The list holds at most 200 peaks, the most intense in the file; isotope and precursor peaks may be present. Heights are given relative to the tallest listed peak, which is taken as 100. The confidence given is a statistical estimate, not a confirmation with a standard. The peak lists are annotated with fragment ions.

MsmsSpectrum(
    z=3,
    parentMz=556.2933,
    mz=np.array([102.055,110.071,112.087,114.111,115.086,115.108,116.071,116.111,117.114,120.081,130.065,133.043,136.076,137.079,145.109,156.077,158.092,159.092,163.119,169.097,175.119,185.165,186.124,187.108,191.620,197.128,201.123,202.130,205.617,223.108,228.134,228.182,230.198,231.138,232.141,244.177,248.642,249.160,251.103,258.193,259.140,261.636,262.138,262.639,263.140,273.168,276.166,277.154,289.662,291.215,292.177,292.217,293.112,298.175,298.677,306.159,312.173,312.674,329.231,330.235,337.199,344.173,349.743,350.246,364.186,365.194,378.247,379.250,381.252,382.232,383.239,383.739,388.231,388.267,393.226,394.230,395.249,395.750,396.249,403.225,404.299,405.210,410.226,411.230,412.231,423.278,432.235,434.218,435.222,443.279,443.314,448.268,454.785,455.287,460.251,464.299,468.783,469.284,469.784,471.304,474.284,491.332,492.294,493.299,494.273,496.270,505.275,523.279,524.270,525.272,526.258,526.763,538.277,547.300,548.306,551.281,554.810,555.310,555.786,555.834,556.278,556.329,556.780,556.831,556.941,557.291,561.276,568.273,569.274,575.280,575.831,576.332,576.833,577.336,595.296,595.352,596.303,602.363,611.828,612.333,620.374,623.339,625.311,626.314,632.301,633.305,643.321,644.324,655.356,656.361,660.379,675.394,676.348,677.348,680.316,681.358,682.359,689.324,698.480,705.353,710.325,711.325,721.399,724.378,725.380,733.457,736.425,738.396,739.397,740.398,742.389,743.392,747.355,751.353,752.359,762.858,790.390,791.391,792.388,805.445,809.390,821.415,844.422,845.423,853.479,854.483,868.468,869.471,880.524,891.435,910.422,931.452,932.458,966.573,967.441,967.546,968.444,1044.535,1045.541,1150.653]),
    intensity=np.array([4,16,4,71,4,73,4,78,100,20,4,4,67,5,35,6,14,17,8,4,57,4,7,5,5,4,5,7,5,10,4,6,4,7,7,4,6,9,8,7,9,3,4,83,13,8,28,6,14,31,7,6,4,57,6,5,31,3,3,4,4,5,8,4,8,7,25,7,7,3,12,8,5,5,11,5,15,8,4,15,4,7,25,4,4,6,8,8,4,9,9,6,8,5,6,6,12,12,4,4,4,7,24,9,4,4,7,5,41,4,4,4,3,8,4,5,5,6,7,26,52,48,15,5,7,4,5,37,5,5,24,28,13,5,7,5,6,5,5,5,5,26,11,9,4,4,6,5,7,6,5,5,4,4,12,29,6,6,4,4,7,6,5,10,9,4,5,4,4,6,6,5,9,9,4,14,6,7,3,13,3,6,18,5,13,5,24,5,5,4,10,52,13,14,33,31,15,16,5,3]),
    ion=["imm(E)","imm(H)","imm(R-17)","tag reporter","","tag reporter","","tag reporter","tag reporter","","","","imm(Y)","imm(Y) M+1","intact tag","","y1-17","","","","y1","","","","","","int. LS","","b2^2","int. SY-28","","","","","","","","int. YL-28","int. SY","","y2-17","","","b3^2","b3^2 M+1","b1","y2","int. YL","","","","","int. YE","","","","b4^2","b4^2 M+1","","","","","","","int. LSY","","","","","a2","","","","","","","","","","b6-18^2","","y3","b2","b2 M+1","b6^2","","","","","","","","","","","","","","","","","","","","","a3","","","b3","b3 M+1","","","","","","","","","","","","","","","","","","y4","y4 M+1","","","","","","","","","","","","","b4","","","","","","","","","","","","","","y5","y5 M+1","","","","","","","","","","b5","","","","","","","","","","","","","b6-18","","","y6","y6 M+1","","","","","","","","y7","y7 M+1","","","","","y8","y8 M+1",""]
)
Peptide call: (itraq4)-QHNVLSYLYETR (confidence 99%)
Calculated monoisotopic mass: 1665.8597 Da
Mass error: -0.9 ppm
Intensity explained: 46%
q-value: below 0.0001
Precursor neutral mass: 1665.858 Da

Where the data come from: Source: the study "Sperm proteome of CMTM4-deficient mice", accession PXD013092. Source species: Mus musculus. Experimental condition: material: sperm; itraq mix: Cmtm4 knockout and wild type. enzyme=trypsin. The measurements were made on Q Exactive.